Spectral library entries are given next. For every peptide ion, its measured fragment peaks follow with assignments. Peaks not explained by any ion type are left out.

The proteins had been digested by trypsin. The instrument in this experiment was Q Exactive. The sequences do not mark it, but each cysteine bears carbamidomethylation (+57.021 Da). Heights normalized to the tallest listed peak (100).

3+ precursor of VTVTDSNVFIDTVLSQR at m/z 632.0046
173.129	17	a2
175.119	11	y1
183.113	7	b2-H2O
201.124	16	b2
286.155	13	y2-NH3
390.209	39	y3
503.295	86	y4
602.370	9	y5
699.332	15	b7-H2O
703.408	40	y6
717.338	33	b7
800.427	29	y7-H2O
816.411	41	b8
818.438	100	y7
931.519	43	y8
1078.598	33	y9
Certainty: 0.99

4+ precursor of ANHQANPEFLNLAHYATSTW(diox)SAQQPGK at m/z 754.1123
227.103	18	int(PE)
301.188	100	y3
412.218	14	y4-NH3
431.694	14	b8^2+
451.206	21	b4
485.251	11	int(LAHY)
505.224	16	b9^2+
522.239	18	b5
557.306	15	y5
619.260	13	b6-NH3
628.344	26	y6
636.286	61	b6
715.377	50	y7
862.378	21	b8
896.441	22	b16^2+
933.443	26	y8
937.949	12	b17-H2O^2+
938.454	22	b17-NH3^2+
946.956	20	b17^2+
981.466	15	y26^3+
1009.443	18	b9
1034.499	12	y9
1076.532	14	y19^2+
1122.526	13	b10
Certainty: 0.90